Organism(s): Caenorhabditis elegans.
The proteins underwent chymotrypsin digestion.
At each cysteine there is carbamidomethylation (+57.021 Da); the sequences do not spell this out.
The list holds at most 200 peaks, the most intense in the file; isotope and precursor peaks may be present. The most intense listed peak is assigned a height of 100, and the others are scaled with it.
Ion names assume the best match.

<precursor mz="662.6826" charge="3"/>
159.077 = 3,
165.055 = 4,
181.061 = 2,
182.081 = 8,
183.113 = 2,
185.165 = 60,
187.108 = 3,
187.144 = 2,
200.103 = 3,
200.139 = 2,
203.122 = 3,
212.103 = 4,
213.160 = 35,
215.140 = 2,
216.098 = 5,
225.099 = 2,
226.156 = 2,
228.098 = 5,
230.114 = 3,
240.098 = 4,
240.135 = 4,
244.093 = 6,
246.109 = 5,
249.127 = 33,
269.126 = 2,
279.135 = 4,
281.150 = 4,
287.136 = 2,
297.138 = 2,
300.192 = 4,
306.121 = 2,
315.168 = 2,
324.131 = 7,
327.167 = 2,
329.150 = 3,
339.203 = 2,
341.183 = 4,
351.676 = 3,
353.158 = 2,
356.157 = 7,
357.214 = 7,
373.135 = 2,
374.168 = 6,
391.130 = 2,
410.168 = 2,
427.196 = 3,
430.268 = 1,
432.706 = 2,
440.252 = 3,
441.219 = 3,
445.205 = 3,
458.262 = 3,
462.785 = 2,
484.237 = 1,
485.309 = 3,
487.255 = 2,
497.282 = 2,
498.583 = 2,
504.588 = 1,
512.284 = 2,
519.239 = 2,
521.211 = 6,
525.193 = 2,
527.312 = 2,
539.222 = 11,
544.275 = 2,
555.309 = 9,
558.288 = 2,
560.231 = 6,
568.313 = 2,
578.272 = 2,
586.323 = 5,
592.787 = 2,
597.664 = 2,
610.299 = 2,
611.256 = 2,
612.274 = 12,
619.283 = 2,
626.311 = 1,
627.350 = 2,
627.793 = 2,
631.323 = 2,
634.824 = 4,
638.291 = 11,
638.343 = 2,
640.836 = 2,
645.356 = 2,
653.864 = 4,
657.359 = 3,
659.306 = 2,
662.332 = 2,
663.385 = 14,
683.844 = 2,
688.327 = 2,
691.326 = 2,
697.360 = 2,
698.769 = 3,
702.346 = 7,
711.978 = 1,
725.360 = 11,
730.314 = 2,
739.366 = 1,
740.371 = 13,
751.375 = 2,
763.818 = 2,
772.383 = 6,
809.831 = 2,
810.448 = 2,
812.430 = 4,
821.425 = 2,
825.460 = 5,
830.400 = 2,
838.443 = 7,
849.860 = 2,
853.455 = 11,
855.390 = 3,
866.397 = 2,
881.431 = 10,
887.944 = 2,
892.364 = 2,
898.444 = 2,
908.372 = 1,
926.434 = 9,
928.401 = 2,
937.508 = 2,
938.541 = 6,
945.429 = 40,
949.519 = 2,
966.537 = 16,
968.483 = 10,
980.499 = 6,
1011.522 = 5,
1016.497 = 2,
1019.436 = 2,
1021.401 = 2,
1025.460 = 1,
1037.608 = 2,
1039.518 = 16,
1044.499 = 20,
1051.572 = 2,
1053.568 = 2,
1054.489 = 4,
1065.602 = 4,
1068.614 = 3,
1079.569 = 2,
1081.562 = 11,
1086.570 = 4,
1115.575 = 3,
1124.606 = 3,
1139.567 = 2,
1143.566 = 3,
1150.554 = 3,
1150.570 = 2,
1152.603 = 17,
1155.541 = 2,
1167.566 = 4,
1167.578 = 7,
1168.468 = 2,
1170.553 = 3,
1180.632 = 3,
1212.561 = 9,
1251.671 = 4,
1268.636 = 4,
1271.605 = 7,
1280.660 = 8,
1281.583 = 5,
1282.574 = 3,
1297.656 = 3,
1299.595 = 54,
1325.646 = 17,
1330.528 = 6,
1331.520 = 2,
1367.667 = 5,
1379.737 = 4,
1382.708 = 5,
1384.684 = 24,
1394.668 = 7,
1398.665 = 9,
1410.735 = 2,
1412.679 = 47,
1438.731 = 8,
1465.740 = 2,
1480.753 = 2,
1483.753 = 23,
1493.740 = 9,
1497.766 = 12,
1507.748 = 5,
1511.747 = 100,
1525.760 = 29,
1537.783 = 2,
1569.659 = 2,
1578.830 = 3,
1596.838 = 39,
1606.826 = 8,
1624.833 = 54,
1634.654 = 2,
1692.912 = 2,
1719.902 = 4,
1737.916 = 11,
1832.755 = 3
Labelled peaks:
- 249.127: y2 +VM
- 1086.570: y9
- 213.160: b2 +IV
- 300.192: b3 +S
- 357.214: b4 +G
- 458.262: b5 +T
- 586.323: b6 +Q
- 657.359: b7 +A
- 772.383: b8 +D
- 1382.708: b13
- 1511.747: b14 +E
- 1624.833: b15 +I
- 1737.916: b16 +I
- 339.203: b4-H2O
- 440.252: b5-H2O
- 568.313: b6-H2O
- 980.499: b10-NH3
- 1493.740: b14-H2O
- 1606.826: b15-H2O
- 1719.902: b16-H2O
- 185.165: a2
- 430.268: a5
- 1483.753: a14
- 1596.838: a15
- 228.098: internal-SGT-H2O
- 246.109: internal-SGT
- 269.126: internal-GTQ-H2O
- 287.136: internal-GTQ
- 315.168: internal-ADK
- 341.183: internal-DKP
- 374.168: internal-SGTQ
- 497.282: internal-DKPR
- 612.274: internal-PRDNE
- 725.360: internal-PRDNEI
Call: IVSGTQADKPRDNEIIVM
How sure: very high, 99%
Mods: none | Molecular formula: C84H144N24O29S | Error: +0.4 ppm | Backbone bonds with an ion: 12 of 17 | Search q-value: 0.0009 | Protein: Glutamate-rich WD repeat-containing protein 1 (grwd-1, Q9N393) | Organism: Caenorhabditis elegans | Peptide ends: one end was not made by the enzyme | Order taken from the database: I1-V2, P10-N13, V17-M18